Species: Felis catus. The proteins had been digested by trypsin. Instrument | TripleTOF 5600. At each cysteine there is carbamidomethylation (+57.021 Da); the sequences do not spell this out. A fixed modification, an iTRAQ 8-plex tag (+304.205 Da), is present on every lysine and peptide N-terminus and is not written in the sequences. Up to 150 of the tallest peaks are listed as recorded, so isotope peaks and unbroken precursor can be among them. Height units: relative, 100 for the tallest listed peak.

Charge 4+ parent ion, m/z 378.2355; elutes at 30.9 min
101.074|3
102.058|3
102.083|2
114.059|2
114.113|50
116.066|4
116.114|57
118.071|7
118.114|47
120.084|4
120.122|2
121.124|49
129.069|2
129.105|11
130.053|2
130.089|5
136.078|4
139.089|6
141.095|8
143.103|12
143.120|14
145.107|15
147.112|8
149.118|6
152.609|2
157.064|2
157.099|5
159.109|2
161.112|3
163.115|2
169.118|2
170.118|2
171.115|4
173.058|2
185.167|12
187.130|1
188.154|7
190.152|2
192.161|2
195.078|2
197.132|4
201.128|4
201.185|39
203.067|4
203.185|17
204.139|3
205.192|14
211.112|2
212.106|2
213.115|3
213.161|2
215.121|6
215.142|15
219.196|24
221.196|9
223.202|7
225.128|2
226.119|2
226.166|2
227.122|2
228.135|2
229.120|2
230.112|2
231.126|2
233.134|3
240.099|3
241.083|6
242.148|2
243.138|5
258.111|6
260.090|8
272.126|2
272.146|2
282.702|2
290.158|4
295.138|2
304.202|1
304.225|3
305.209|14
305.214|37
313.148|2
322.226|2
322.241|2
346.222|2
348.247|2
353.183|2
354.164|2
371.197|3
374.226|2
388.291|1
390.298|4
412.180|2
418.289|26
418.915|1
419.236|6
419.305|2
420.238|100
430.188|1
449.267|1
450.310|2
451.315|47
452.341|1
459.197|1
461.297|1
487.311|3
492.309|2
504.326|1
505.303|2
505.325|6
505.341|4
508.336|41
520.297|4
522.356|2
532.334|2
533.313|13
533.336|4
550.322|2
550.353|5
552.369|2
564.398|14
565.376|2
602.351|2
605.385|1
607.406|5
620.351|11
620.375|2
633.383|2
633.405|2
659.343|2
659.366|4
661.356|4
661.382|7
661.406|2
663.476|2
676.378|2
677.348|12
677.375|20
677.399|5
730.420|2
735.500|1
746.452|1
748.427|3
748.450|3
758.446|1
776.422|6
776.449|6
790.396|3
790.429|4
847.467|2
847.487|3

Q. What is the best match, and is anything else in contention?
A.
* LSDGVAVLK (0.90)

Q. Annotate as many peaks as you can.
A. 114.113 -> reporter ion | 116.114 -> reporter ion | 118.114 -> reporter ion | 120.122 -> reporter ion | 226.166 -> y1^2 | 282.702 -> y2^2 | 305.209 -> tag ion | 390.298 -> a1 | 418.289 -> b1 | 451.315 -> y1 | 487.311 -> b2-H2O | 505.325 -> b2 | 564.398 -> y2 | 602.351 -> b3-H2O | 620.351 -> b3 | 659.366 -> b4-H2O | 663.476 -> y3 | 677.375 -> b4 | 748.450 -> a5 | 776.449 -> b5 | 847.487 -> b6

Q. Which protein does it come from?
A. 60 kDa heat shock protein, mitochondrial (A0ABI7YC12), residues 387 to 395.